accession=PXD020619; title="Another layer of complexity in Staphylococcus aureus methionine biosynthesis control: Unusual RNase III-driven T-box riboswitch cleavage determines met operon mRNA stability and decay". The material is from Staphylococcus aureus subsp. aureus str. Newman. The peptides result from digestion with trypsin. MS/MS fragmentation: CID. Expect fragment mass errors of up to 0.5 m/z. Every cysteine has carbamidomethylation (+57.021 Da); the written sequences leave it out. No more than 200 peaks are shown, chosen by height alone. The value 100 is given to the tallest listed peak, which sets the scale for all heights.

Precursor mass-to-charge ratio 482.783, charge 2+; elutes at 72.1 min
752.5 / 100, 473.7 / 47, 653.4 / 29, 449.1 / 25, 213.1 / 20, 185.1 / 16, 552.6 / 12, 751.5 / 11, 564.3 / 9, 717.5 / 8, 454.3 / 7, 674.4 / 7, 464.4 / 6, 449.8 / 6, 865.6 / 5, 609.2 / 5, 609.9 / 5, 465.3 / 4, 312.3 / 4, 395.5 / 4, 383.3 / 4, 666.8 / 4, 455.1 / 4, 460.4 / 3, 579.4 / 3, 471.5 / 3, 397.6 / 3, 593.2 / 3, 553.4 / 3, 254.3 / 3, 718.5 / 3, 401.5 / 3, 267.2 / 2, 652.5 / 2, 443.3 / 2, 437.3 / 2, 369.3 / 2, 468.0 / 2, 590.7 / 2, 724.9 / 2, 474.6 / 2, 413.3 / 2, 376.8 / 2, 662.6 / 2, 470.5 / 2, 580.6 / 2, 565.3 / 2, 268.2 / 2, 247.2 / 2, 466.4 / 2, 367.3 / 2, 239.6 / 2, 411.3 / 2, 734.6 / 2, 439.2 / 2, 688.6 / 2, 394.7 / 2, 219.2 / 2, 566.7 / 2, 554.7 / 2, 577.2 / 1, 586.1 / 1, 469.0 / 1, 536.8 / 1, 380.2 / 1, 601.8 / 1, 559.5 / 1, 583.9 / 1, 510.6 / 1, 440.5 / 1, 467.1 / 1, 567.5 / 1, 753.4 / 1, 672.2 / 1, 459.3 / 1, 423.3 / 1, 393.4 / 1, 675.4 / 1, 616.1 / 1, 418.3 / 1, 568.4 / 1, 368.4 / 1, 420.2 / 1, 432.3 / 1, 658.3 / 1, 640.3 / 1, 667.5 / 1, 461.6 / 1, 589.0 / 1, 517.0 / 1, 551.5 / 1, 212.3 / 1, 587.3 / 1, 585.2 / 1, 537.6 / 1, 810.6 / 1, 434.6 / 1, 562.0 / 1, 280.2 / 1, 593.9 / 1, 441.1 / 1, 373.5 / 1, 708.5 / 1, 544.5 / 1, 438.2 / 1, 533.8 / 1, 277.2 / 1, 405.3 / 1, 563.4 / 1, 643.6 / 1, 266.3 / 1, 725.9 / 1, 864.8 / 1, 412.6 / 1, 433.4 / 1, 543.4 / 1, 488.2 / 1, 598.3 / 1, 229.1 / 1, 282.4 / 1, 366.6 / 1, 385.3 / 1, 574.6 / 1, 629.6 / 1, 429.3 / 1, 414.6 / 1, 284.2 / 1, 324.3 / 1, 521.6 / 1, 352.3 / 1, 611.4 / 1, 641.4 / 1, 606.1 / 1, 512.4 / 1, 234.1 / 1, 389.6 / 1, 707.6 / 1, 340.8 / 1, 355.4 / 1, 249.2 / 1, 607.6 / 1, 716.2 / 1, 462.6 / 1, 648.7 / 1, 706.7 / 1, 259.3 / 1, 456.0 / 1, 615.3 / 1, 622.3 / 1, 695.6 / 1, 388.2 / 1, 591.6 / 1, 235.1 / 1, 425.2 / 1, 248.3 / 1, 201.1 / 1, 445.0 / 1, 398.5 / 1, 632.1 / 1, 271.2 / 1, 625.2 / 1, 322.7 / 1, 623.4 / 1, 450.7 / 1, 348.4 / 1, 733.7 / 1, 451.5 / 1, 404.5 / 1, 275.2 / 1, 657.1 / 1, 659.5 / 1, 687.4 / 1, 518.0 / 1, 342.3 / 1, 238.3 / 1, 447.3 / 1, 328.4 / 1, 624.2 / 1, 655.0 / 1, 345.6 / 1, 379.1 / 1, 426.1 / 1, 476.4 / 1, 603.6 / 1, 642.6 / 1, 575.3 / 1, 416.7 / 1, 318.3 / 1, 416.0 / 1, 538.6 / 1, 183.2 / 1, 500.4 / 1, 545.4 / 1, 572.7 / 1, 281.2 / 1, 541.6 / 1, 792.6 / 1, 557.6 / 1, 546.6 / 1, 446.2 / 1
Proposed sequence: VLVTSFYK[+8.0142] (confidence 0.99)
PTMs: a heavy SILAC label on K8; Molecular formula: C41[13C]6H73N7[15N]2O12; Monoisotopic mass: 963.5521 Da; Protein match: Uncharacterized protein (NWMN_0984, A0A0H3KFR4); Protein positions: 189-196; Species: Staphylococcus aureus; Order not shown by the fragments: F6-K8
Interpreted peaks:
- 465.3: y3
- 653.4: y5
- 752.5: y6
- 865.6: y7
- 213.1: b2
- 312.3: b3
- 413.3: b4
- 185.1: a2
- 473.7: prec-18^2
- 466.4: y3 M+1
- 753.4: y6 M+1